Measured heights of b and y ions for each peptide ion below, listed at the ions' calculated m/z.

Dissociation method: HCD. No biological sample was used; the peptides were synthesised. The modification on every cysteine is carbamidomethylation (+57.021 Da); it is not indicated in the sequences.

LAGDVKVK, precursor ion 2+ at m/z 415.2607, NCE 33
> 716.430 : 99% <y7>
> 683.409 : 2% <b7>
> 645.393 : 100% <y6>
> 588.372 : 9% <y5>
> 584.340 : 1% <b6>
> 473.345 : 45% <y4>
> 456.245 : 2% <b5>
> 374.276 : 28% <y3>
> 358.719 : 9% <y7^2>
> 357.177 : 4% <b4>
> 323.200 : 7% <y6^2>
> 294.689 : 1% <y5^2>
> 246.181 : 18% <y2>
> 242.150 : 4% <b3>
> 237.176 : 2% <y4^2>
> 185.128 : 38% <b2>
> 147.113 : 23% <y1>

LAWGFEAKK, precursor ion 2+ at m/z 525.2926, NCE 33
> 936.494 : 42% <y8>
> 865.457 : 100% <y7>
> 679.377 : 100% <y6>
> 622.356 : 19% <y5>
> 475.287 : 10% <y4>
> 468.751 : 21% <y8^2>
> 433.232 : 51% <y7^2>
> 428.229 : 6% <b4>
> 371.208 : 3% <b3>
> 346.245 : 16% <y3>
> 275.208 : 12% <y2>
> 185.128 : 33% <b2>
> 147.113 : 14% <y1>

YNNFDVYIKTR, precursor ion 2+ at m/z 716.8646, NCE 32
> 1269.659 : 9% <y10>
> 1155.616 : 52% <y9>
> 1041.573 : 48% <y8>
> 916.384 : 1% <b7>
> 894.504 : 100% <y7>
> 779.477 : 62% <y6>
> 753.320 : 3% <b6>
> 680.409 : 81% <y5>
> 654.252 : 5% <b5>
> 635.333 : 16% <y10^2>
> 578.311 : 16% <y9^2>
> 539.225 : 4% <b4>
> 521.290 : 7% <y8^2>
> 517.346 : 30% <y4>
> 447.756 : 5% <y7^2>
> 404.262 : 38% <y3>
> 392.156 : 27% <b3>
> 390.242 : 3% <y6^2>
> 340.708 : 2% <y5^2>
> 278.114 : 77% <b2>
> 276.167 : 27% <y2>
> 175.119 : 21% <y1>

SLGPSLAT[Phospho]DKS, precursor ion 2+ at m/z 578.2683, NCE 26
> 955.413 : 100% <y9>
> 898.392 : 23% <y8>
> 801.339 : 17% <y7>
> 714.307 : 8% <y6>
> 626.351 : 3% <b7>
> 601.223 : 14% <y5>
> 555.314 : 3% <b6>
> 534.752 : 7% <y10^2>
> 530.186 : 6% <y4>
> 525.747 : 2% <b10^2>
> 478.210 : 71% <y9^2>
> 449.700 : 29% <y8^2>
> 442.230 : 2% <b5>
> 355.198 : 3% <b4>
> 349.172 : 4% <y3>
> 301.115 : 2% <y5^2>
> 258.145 : 18% <b3>
> 234.145 : 3% <y2>
> 201.123 : 54% <b2>
> 106.050 : 4% <y1>

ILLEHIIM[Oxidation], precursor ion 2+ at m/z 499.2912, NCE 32
> 884.491 : 51% <y7>
> 832.529 : 7% <b7>
> 771.407 : 100% <y6>
> 719.445 : 38% <b6>
> 658.323 : 19% <y5>
> 606.361 : 83% <b5>
> 529.280 : 35% <y4>
> 442.749 : 2% <y7^2>
> 392.221 : 7% <y3>
> 340.259 : 2% <b3>
> 279.137 : 18% <y2>
> 227.175 : 52% <b2>
> 166.053 : 62% <y1>